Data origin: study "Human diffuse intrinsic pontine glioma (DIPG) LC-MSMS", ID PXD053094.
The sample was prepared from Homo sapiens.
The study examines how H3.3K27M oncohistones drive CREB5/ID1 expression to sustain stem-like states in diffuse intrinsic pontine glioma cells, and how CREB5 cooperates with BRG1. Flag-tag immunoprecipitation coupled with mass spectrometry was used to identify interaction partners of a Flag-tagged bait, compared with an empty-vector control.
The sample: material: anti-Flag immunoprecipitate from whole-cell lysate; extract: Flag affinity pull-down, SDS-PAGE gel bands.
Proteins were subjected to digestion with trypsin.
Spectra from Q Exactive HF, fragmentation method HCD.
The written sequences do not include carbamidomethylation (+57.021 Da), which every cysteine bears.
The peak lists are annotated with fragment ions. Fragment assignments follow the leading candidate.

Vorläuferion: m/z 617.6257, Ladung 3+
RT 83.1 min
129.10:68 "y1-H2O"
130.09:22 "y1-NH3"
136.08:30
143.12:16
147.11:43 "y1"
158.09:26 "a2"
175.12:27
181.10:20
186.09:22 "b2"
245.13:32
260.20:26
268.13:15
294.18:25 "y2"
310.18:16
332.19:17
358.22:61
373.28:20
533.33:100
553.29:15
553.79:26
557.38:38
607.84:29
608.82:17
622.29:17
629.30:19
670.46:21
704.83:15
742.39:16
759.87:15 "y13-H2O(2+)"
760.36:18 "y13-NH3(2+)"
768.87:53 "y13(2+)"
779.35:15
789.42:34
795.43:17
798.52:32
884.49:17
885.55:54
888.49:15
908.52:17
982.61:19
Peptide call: NAEPLINLDVNNPDFK, carrying a calcium ion in place of two protons (+37.947 Da) at an undetermined site (toss-up)